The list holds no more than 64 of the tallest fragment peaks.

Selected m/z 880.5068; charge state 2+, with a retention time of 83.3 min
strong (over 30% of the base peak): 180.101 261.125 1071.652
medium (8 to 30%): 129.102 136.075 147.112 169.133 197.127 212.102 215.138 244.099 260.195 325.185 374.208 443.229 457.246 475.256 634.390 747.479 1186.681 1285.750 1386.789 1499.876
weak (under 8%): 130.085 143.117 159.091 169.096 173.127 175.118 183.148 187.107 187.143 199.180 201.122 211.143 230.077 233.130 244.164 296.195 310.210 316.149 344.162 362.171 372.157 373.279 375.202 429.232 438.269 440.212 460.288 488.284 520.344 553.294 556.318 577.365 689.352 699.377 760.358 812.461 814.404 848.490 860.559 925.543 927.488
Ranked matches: {"LM[+15.9949]ITVDPNLIGGFLIK": "very strong, 99%"}
PTMs: oxidation on M2
Calculated mass: 1758.9954 Da
Error: +2.1 ppm
Bond coverage: 13 of 15
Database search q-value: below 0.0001
Neutral mass: 1758.999 Da
What each peak is: y1 at 147.112, y2 at 260.195, y3 at 373.279, y4 at 520.344, y5 at 577.365, y6 at 634.390, y7 at 747.479, y8 at 860.559, y10 at 1071.652, y11 at 1186.681, y12 at 1285.750, y13 at 1386.789, y14 at 1499.876, b2 at 261.125, b3 at 374.208, b4 at 475.256, b6 at 689.352, y1-H2O at 129.102, y1-NH3 at 130.085, b2-CH4SO at 197.127, b3-CH4SO at 310.210, b4-H2O at 457.246, b5-H2O at 556.318, a2 at 233.130, internal TV-CO at 173.127, internal IT-CO at 187.143, internal TV at 201.122, internal PN at 212.102, internal IT at 215.138, internal TVD at 316.149, internal PNL at 325.185, internal M[+15.9949]IT-H2O at 344.162, internal M[+15.9949]IT at 362.171, internal IGGF at 375.202, internal ITVD at 429.232, internal PNLI at 438.269, internal DPNL at 440.212

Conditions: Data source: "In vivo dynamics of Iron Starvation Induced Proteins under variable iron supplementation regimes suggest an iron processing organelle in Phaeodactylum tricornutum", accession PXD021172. The origin of the sample is Phaeodactylum tricornutum. Sample conditions: material: cells. Digestion enzyme: trypsin. The spectra were recorded on Q Exactive Plus.